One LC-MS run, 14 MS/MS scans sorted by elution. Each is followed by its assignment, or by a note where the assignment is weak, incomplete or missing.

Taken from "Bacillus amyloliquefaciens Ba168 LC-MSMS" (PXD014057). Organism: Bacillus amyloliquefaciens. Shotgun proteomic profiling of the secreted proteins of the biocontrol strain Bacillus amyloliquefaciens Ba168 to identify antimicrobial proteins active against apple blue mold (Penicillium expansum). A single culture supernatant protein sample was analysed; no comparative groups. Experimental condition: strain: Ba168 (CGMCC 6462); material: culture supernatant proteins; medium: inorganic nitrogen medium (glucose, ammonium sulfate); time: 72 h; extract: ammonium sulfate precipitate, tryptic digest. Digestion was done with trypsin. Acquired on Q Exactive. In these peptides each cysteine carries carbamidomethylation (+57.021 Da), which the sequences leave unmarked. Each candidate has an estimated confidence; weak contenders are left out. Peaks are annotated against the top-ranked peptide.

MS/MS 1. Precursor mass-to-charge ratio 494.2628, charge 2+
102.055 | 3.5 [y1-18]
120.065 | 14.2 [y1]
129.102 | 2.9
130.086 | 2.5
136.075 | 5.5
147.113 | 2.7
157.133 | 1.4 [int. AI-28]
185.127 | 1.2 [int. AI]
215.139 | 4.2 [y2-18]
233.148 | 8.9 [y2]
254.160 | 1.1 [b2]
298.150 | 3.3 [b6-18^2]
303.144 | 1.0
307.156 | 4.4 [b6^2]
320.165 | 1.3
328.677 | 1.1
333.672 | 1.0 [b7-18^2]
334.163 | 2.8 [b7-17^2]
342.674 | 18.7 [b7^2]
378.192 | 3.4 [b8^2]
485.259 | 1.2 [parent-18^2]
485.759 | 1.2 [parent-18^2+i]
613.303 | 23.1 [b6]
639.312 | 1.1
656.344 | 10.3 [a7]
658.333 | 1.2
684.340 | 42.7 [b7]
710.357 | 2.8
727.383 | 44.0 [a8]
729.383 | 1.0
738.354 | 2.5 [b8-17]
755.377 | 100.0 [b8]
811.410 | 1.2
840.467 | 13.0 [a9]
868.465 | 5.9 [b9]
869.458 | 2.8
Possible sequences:
1. RPTGSNAAIT (confidence 0.98)
Modifications: none
Elemental formula: C40H70N14O15
Mass error: -3.5 ppm
Precursor neutral mass: 986.511 Da
Residues whose order the peaks leave open: R1-P2, T3-N6

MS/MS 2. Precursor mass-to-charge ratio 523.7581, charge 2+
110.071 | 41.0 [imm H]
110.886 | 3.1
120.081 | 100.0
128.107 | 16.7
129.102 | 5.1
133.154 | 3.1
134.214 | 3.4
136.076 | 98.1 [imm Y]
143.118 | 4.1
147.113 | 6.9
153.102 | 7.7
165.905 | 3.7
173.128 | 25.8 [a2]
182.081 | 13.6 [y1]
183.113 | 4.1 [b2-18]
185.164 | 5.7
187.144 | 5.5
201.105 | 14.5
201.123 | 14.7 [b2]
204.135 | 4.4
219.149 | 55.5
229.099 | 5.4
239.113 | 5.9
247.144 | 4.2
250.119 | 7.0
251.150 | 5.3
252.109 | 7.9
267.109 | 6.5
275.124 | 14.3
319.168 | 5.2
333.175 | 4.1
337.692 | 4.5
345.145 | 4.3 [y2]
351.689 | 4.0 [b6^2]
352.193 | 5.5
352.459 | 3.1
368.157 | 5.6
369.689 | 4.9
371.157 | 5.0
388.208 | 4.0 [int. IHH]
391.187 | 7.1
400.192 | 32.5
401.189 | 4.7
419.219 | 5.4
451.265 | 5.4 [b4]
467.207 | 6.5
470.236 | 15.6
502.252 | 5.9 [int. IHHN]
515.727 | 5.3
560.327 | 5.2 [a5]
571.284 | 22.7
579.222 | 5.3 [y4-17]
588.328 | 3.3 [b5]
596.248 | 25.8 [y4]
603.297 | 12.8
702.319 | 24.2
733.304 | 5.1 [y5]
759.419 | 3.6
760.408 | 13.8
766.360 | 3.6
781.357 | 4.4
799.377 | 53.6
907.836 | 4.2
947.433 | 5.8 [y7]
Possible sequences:
1. VTIHHNYY (confidence 0.90)
Modifications: none
Elemental formula: C49H67N13O13
Mass error: +3.4 ppm
Precursor neutral mass: 1045.502 Da
Residues whose order the peaks leave open: none

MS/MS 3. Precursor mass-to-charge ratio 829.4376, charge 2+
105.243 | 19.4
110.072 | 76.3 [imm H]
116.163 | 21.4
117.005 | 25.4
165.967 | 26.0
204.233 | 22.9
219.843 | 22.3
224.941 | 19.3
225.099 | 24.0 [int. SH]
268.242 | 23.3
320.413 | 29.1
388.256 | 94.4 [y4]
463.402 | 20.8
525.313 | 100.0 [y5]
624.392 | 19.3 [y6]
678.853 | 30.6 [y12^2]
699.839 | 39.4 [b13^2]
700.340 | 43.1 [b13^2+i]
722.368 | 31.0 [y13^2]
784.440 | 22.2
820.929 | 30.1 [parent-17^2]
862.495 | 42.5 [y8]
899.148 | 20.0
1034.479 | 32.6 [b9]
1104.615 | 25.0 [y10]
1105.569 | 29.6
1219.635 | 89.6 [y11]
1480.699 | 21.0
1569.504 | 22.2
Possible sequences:
1. LTSHDEITHVHGALK (confidence 0.99)
Modifications: none
Elemental formula: C72H116N22O23
Mass error: +1.4 ppm
Precursor neutral mass: 1656.861 Da
Residues whose order the peaks leave open: L1-T2, E6-I7, T8-H9, G12-A13, L14-K15

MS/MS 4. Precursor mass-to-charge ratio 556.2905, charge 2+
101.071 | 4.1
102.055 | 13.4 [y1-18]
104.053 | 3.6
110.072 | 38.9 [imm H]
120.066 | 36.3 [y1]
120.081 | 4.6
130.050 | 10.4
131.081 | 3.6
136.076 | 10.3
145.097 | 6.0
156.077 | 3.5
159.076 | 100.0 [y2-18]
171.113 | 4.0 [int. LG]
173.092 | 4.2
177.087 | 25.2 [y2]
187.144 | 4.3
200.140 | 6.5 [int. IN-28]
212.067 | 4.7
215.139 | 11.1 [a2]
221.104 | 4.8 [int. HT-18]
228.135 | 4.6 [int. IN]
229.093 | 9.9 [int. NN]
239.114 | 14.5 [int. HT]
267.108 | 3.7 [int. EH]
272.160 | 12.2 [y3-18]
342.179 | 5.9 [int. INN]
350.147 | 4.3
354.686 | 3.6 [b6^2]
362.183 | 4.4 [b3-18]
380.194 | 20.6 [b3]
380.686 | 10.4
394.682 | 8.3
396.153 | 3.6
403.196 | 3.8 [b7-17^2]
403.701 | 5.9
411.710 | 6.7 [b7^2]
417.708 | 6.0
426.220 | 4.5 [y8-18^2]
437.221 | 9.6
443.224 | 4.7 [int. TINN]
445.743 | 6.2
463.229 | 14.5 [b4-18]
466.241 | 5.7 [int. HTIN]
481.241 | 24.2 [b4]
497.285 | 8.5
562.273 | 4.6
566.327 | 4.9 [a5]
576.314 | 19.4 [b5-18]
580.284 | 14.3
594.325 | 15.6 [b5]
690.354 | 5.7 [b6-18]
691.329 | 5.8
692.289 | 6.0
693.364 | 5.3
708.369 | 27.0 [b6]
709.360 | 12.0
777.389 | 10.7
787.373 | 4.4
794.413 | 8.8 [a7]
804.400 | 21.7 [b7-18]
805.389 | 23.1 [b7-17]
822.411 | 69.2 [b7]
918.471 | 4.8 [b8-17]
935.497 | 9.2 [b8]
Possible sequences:
1. LEHTINNLGT (confidence 0.98)
Modifications: none
Elemental formula: C47H78N14O17
Mass error: -0.4 ppm
Precursor neutral mass: 1110.566 Da
Residues whose order the peaks leave open: L1-H3

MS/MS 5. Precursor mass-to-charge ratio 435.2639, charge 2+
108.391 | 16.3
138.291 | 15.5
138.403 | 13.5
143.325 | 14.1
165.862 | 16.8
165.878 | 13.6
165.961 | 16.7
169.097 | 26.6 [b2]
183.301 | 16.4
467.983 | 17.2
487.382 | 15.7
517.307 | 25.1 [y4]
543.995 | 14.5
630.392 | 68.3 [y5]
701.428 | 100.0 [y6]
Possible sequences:
1. APALTQIR (confidence 0.80)
Precursor neutral mass: 868.513 Da

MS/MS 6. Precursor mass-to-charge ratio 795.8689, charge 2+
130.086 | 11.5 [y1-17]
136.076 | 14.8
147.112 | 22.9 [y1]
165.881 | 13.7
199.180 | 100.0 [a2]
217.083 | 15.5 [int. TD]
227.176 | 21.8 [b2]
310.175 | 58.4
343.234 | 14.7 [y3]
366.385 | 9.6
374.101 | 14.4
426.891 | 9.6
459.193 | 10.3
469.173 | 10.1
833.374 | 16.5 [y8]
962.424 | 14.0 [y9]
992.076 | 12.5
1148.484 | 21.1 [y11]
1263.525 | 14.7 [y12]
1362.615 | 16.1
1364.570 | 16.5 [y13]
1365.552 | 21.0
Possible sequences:
1. LLTDGEETCGGDPVK (confidence 0.99)
Modifications: only the fixed ones
Elemental formula: C65H107N17O27S
Mass error: -0.7 ppm
Precursor neutral mass: 1589.723 Da
Residues whose order the peaks leave open: G5-E6, T8-D12, P13-V14

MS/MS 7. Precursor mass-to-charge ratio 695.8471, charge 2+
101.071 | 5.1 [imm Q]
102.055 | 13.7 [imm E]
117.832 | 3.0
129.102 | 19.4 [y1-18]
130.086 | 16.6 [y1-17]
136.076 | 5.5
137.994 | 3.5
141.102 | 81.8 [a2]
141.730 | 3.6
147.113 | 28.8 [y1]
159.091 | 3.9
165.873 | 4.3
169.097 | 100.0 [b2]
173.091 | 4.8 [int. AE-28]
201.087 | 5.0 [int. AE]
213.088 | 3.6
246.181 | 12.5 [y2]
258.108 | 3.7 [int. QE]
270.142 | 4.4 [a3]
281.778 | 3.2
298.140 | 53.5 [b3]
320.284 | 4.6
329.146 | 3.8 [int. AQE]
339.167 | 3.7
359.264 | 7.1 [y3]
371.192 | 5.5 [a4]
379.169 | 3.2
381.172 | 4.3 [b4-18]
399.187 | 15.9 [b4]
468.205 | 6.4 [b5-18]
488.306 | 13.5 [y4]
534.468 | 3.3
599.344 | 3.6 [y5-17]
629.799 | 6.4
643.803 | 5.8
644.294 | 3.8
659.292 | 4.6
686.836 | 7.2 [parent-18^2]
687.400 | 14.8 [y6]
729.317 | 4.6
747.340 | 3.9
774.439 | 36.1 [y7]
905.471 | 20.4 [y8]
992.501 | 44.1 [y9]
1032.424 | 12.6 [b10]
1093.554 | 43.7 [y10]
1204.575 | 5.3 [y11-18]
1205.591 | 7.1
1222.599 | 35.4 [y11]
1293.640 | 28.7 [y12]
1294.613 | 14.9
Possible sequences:
1. PAETSMSAQELVK (confidence 0.99)
Modifications: none
Elemental formula: C58H99N15O22S
Mass error: -1.0 ppm
Precursor neutral mass: 1389.680 Da
Residues whose order the peaks leave open: A8-Q9

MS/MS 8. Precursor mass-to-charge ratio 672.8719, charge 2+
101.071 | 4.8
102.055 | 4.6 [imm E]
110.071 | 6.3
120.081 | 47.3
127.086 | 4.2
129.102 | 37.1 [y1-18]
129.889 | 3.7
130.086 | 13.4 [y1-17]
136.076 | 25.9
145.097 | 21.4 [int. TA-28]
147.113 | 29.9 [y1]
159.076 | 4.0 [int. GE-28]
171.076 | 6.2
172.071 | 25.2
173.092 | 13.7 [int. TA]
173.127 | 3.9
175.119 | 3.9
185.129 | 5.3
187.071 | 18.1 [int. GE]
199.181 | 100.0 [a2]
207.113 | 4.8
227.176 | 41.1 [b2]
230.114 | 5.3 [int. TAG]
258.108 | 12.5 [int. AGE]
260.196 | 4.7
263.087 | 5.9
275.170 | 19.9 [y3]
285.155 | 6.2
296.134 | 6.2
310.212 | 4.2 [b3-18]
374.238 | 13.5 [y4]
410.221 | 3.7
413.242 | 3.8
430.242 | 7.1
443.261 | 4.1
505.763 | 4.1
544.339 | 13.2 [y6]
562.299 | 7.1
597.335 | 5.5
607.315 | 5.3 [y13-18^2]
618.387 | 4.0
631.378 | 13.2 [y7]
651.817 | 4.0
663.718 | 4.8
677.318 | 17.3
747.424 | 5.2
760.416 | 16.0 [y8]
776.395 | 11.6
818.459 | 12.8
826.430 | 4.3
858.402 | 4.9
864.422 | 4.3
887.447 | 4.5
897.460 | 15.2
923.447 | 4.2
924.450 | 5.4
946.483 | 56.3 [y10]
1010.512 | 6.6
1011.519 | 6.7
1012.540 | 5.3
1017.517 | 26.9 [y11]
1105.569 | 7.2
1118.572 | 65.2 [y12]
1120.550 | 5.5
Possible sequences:
1. IITAGEESGLVGAK (confidence 0.99)
Modifications: none
Elemental formula: C58H101N15O21
Mass error: -0.3 ppm
Precursor neutral mass: 1343.729 Da
Residues whose order the peaks leave open: G5-E6, G9-L10, G12-A13

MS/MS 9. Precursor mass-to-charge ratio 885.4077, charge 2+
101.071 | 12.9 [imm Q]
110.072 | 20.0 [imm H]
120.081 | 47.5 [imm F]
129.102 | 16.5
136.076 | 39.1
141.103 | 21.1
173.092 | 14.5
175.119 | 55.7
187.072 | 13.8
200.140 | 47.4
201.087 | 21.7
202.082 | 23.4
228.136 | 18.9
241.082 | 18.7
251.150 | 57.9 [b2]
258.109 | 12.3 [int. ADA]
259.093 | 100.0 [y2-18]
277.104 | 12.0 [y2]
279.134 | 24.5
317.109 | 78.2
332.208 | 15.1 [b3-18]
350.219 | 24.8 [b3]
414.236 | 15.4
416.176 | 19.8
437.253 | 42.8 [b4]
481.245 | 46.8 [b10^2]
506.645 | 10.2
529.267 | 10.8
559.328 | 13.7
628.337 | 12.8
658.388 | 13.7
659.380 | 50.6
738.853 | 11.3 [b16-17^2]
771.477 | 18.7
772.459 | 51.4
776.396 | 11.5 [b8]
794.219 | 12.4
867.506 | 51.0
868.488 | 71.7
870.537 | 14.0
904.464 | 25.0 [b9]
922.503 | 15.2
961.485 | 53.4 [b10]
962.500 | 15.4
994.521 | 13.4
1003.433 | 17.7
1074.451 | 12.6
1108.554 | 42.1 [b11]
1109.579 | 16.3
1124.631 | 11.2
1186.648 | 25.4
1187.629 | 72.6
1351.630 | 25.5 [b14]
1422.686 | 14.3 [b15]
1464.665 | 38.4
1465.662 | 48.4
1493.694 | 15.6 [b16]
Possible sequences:
1. HLVSPAGNQGFGADAAEE (confidence 0.99)
Modifications: none
Elemental formula: C75H112N22O28
Mass error: -0.4 ppm
Precursor neutral mass: 1768.801 Da
Residues whose order the peaks leave open: H1-L2, P5-N8, G12-D14

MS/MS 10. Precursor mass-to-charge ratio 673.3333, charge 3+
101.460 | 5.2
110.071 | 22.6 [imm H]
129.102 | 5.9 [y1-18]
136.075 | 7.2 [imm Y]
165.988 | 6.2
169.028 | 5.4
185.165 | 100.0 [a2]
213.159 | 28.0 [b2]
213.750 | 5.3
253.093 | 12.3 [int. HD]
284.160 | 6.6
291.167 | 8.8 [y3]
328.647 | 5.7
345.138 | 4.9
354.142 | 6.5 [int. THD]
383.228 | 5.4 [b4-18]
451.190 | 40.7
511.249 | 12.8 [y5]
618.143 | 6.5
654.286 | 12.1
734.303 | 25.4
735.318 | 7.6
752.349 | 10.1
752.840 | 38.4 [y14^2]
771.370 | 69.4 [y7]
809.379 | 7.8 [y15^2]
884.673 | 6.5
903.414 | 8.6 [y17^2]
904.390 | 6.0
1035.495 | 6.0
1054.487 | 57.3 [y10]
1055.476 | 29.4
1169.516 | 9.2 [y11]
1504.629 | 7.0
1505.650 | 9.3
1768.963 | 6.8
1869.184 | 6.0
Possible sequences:
1. IVSTIPTHDPADPYGYGSK (confidence 0.90)
Modifications: none
Elemental formula: C91H136N22O30
Mass error: -0.6 ppm
Precursor neutral mass: 2016.978 Da
Residues whose order the peaks leave open: I1-V2, S3-T4, P6-H8, P10-D12, P13-Y14, G15-Y16, G17-K19

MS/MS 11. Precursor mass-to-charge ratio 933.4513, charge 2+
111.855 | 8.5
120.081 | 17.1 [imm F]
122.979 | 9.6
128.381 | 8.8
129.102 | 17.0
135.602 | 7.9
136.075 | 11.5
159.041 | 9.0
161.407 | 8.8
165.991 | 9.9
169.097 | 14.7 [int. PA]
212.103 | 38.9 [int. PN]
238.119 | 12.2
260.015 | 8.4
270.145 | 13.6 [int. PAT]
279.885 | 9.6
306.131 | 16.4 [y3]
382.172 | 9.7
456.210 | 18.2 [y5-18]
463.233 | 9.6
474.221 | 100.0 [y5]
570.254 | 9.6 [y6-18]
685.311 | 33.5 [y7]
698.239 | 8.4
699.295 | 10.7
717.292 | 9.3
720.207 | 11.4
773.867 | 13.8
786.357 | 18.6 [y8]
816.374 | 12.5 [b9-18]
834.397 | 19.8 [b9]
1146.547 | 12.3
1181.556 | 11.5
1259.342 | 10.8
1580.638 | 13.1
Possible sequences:
1. FVPSASGSTFVTPNPATGE (confidence 0.90)
Modifications: none
Elemental formula: C83H124N20O29
Mass error: +2.0 ppm
Precursor neutral mass: 1864.888 Da
Residues whose order the peaks leave open: F1-T9, F10-V11, P13-N14, P15-A16, T17-E19

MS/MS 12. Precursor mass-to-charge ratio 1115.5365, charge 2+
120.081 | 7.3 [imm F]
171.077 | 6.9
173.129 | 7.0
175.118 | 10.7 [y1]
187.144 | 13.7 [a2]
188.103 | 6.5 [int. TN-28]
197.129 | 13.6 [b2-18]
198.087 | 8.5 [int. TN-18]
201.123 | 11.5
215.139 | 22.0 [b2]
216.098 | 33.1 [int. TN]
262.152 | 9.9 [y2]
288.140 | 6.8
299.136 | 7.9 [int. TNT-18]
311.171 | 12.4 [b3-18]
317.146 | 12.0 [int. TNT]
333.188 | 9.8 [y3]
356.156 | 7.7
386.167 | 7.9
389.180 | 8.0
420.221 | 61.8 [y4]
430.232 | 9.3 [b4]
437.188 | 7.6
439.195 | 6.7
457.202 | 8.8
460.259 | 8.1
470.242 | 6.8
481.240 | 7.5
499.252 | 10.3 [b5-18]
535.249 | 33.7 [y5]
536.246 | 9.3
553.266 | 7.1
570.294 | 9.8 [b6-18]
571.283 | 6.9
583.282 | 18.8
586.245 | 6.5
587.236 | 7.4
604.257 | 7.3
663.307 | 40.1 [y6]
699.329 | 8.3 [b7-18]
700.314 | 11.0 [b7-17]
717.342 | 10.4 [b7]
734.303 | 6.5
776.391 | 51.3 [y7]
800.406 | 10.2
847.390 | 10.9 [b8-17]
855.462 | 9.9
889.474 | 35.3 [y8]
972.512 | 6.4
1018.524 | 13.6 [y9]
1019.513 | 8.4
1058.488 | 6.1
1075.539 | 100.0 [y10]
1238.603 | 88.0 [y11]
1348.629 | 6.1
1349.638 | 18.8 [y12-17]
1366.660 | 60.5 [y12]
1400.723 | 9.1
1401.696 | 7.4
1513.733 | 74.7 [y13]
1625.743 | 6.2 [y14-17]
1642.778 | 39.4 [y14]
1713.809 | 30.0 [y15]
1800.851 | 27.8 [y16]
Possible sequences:
1. ITNTSAEFQYGEILQDSASR (confidence 0.99)
Modifications: none
Elemental formula: C95H148N26O36
Mass error: +1.6 ppm
Precursor neutral mass: 2229.058 Da
Residues whose order the peaks leave open: I1-T2, N3-T4

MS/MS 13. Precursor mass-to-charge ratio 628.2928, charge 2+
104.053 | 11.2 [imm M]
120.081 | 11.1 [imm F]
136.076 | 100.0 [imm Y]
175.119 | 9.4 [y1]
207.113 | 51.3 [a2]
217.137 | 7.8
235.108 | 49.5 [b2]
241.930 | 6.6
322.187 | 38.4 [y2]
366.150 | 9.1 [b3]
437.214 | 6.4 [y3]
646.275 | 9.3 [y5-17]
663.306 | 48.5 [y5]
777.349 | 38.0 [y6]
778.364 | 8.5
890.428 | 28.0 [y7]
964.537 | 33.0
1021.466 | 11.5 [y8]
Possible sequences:
1. AYMLNPEDFR (confidence 0.99)
Modifications: none
Elemental formula: C56H82N14O17S
Mass error: +0.6 ppm
Precursor neutral mass: 1254.571 Da
Residues whose order the peaks leave open: A1-Y2, P6-E7

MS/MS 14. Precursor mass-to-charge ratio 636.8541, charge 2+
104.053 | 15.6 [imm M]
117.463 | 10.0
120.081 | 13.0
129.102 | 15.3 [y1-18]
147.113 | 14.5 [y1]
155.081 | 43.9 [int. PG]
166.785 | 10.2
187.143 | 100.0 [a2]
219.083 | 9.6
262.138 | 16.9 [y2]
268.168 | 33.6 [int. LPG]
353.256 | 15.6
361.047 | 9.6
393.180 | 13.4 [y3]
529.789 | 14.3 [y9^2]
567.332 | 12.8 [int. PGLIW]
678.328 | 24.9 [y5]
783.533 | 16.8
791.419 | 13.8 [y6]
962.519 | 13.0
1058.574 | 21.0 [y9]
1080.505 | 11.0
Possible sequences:
1. TLPGLIWVMDK (confidence 0.99)
Modifications: none
Elemental formula: C60H97N13O15S
Mass error: -0.9 ppm
Precursor neutral mass: 1271.694 Da
Residues whose order the peaks leave open: T1-L2, P3-L5, W7-V8